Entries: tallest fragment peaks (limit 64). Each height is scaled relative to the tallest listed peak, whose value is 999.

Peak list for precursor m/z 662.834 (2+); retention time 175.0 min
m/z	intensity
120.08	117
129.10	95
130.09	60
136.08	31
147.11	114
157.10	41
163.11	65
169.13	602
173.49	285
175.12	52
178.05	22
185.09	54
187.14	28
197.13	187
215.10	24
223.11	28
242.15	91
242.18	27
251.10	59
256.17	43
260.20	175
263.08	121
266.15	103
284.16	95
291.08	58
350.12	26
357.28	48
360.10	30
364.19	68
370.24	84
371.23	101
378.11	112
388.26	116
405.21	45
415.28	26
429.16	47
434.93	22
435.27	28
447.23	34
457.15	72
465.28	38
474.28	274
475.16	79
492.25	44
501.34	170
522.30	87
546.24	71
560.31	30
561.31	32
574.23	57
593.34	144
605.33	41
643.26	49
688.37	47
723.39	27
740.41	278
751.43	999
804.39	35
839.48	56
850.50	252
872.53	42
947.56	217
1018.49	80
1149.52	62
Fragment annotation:
120.08,imm(F)
129.10,y1-H2O
130.09,y1-NH3
136.08,imm(Y)
147.11,y1
157.10,SP-CO internal
169.13,PV-CO internal
185.09,SP internal
197.13,PV internal
223.11,SY-CO internal
242.15,LQ internal
251.10,SY internal
260.20,y2
263.08,a2
266.15,SPV-H2O internal
284.16,SPV internal
291.08,b2
350.12,a3
360.10,b3-H2O
364.19,SYL internal
370.24,y3-H2O
371.23,y3-NH3
378.11,b3
388.26,y3
405.21,YLQ internal
447.23,PVSY internal
457.15,b4-H2O
465.28,y8-H2O++
474.28,y8++
475.16,b4
492.25,SYLQ internal
501.34,y4
546.24,a5
574.23,b5
643.26,b6-H2O
688.37,PVSYLQ internal
751.43,y6
850.50,y7
947.56,y8
Potential peptides:
#1 C(+39.99)FSPVSYLQLK (0.75)

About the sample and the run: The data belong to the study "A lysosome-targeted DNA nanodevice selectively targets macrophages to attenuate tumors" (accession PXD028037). Taxon: Mus musculus. Cleaved with trypsin. Acquired on Orbitrap Fusion Lumos with HCD.